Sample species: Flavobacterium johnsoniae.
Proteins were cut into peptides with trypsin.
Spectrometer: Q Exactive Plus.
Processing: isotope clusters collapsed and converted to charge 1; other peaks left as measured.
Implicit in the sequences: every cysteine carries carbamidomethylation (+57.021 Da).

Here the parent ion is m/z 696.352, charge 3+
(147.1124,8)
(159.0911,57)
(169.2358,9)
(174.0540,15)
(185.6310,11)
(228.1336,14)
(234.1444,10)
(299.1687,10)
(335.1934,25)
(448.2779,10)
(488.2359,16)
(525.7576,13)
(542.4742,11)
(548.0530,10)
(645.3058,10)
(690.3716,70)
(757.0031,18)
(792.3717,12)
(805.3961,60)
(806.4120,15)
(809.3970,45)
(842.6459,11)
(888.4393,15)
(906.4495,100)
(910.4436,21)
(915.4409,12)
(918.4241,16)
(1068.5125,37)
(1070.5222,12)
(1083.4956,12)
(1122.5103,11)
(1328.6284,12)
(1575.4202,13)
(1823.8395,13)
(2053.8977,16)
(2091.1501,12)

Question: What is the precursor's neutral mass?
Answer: 2086.034 Da = 3 × (m/z − 1.00728).

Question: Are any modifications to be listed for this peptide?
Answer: No, nothing to report.

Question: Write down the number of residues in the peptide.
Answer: 20 residues.

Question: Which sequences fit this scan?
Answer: KSNQGFFTTGLTDGANITSK, very strong

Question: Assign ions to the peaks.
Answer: 906.4495 y(9) | 690.3716 y(7) | 805.3961 y(8) | 809.3970 b(7) | 1068.5125 b(10) | 335.1934 y(3) | 910.4436 b(8) | 888.4393 y(9)-H2O | 806.4120 y(16)-H2O++ | 228.1336 int. NI | 525.7576 b(10)-H2O++ | 792.3717 b(7)-NH3 | 234.1444 y(2) | 448.2779 y(4) | 299.1687 int. ANI | 645.3058 b(6)-NH3 | 147.1124 y(1)

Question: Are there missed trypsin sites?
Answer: Uncut after K1; total 1.

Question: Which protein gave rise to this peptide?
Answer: Membrane protein involved in aromatic hydrocarbon degradation (Fjoh_4941, A5FA29), residues 470 to 489.